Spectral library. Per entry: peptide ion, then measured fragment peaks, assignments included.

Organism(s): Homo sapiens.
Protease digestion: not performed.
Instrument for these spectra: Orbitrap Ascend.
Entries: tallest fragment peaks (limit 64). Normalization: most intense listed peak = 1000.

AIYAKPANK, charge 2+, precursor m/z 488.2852
110.071, 13
129.066, 22
129.102, 165 <y1-H2O>
130.086, 67 <y1-NH3>
135.035, 18
136.076, 125 <Imm-Y>
143.082, 12
147.113, 105 <y1>
157.134, 281 <a2>
159.113, 23
185.128, 40 <b2>
200.140, 30 <AK internal>
207.114, 17
212.103, 14
216.099, 13
218.150, 49
229.166, 15
240.135, 18
241.103, 13
245.983, 41
283.141, 13 <PAN internal>
290.191, 25
332.192, 12 <y3>
348.193, 27 <b3>
356.207, 18
364.216, 14
387.712, 16 <y7-NH3++>
412.220, 20 <y4-NH3>
429.247, 230 <y4>
456.768, 50
466.749, 13
470.243, 20
470.280, 17
473.309, 13
475.310, 16
479.190, 19
479.761, 14
539.333, 12
557.342, 80 <y5>
558.302, 30
560.305, 142
577.367, 30
601.369, 14
628.379, 155 <y6>
645.335, 21
717.397, 32
728.432, 30
739.366, 21
756.418, 22
757.431, 21
758.745, 15
773.426, 23
774.419, 29 <y7-NH3>
791.443, 944 <y7>
800.467, 18
828.462, 27
830.422, 24
832.471, 14
857.444, 15
904.527, 131 <y8>
947.617, 25
956.504, 250
974.576, 1000
1117.601, 71
Est. probability: 90%
Not ruled out: AIYAKPNAK (prob. 5%)

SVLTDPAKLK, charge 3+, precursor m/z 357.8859
114.091, 82
120.081, 64
125.107, 32
129.066, 30
129.102, 228 <y1-H2O>
130.086, 58 <y1-NH3>
133.086, 265
136.076, 61
141.102, 40
142.123, 114
147.102, 125
147.113, 46 <y1>
152.107, 56
159.113, 1000 <a2>
171.077, 37
171.149, 68
177.112, 82
187.108, 78 <b2>
187.144, 131
197.128, 61
200.139, 46
215.139, 54
217.082, 29
224.049, 30
237.135, 30
252.044, 72
253.165, 49
260.197, 48 <y2>
266.060, 33
268.040, 38
269.690, 48
284.034, 72
284.124, 40 <DPA internal>
297.192, 165 <PAK internal>
298.050, 30
300.695, 32
312.155, 47
323.149, 35
340.060, 35
341.217, 598
342.018, 48
388.292, 48 <y3>
392.264, 28
395.684, 29
410.277, 167 <PAKL internal>
412.220, 32 <DPAK internal>
429.752, 33
430.252, 43
459.330, 50 <y4>
500.790, 36
503.331, 34
525.302, 38
556.382, 897 <y5>
573.006, 37
575.005, 72
600.383, 56
609.268, 36
671.409, 275 <y6>
679.457, 33
685.389, 85
772.459, 274 <y7>
782.444, 38
874.523, 98
971.580, 402
Est. probability: 99%

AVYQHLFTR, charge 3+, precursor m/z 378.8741
110.071, 213 <Imm-H>
116.071, 102
116.107, 107
119.049, 48
129.102, 142
136.076, 632 <Imm-Y>
143.082, 71
143.118, 449 <a2>
175.120, 109 <y1>
181.087, 46
181.098, 172
187.144, 427
210.905, 46
219.133, 50
231.175, 40
239.154, 228
249.098, 109
249.185, 184
251.151, 101 <HL internal>
259.141, 46 <y2-NH3>
259.165, 55
275.104, 58
276.167, 102 <y2>
283.133, 57
291.122, 48
291.157, 74
297.112, 58
301.145, 49
307.133, 52
315.123, 62
319.118, 60
320.184, 238
320.259, 816
324.216, 130
325.144, 91
333.133, 80
336.685, 74
337.193, 452 <y5++>
343.118, 113
343.154, 127
361.091, 51
361.131, 204
361.160, 229
416.748, 67
423.236, 362 <y3>
423.727, 60
429.188, 105 <YQH internal>
531.326, 69
536.320, 562 <y4>
563.293, 72
583.252, 112
594.335, 46
643.416, 82
673.379, 1000 <y5>
691.391, 597
745.451, 44
755.383, 166
783.425, 346 <y6-H2O>
784.412, 200 <y6-NH3>
801.438, 138 <y6>
832.489, 172
874.438, 83
929.462, 237
964.499, 213 <y7>
Est. probability: 99%

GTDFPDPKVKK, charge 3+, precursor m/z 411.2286
110.072, 342
113.071, 125
119.049, 72
120.081, 181 <Imm-F>
129.102, 540 <y1-H2O>
130.086, 122 <y1-NH3>
135.035, 141
136.076, 853
141.066, 185 <b2-H2O>
147.113, 132 <y1>
157.076, 75
159.113, 376
175.087, 149
175.119, 462
186.124, 197
187.108, 80
196.144, 139
197.129, 176
209.140, 114
213.087, 235
226.156, 133
235.108, 483
237.134, 211
254.161, 159
256.093, 90 <b3-H2O>
259.123, 80
261.155, 177
272.172, 176
273.025, 133
293.461, 152
298.793, 80
300.216, 622 <y5++>
319.136, 107
323.075, 88
325.224, 70 <PKV internal>
340.667, 81
363.164, 253
367.102, 206
374.276, 73 <y3>
375.167, 82
376.210, 232
386.510, 77
394.220, 271
397.251, 138 <y7-H2O++>
400.266, 447
404.715, 201
453.319, 75 <PKVK internal>
460.990, 119
478.255, 104
479.791, 184 <y8++>
502.373, 95 <y4>
534.797, 120
537.310, 89
581.417, 326
599.426, 662 <y5>
624.360, 375
631.333, 252
746.371, 103
811.506, 1000 <y7>
826.433, 277
853.354, 122
989.498, 187
1044.567, 227
1213.629, 582
Est. probability: 99%

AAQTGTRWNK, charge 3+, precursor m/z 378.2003
110.071, 65
115.087, 226 <a2>
129.066, 45
129.102, 830 <y1-H2O>
130.086, 148 <y1-NH3>
140.071, 75
143.082, 64 <b2>
147.113, 160 <y1>
159.092, 55 <Imm-W>
159.113, 104
166.050, 49
175.119, 57
182.129, 70
183.077, 89
183.113, 212
185.092, 92
200.103, 51
208.108, 51
209.092, 48
212.104, 63
213.087, 44
226.119, 61
226.155, 207
239.115, 47
259.123, 83
272.172, 76
277.158, 68
338.182, 147
339.167, 44
341.207, 49
356.547, 49
369.225, 160
372.551, 43
381.206, 97 <y6++>
402.178, 51
413.701, 47
444.757, 141
445.249, 150
456.258, 98
477.751, 91
495.313, 73
495.760, 60 <y8++>
527.257, 60
535.299, 49
553.309, 652
633.313, 82
659.374, 47
681.406, 57
704.385, 97 <y5>
716.348, 77
717.336, 85
734.358, 91
744.382, 131 <y6-NH3>
761.404, 386 <y6>
778.460, 101
827.384, 92
828.370, 139
844.424, 216
862.453, 1000 <y7>
937.036, 48
955.481, 309
972.486, 796
1026.511, 91
1061.547, 207 <y9>
Est. probability: 99%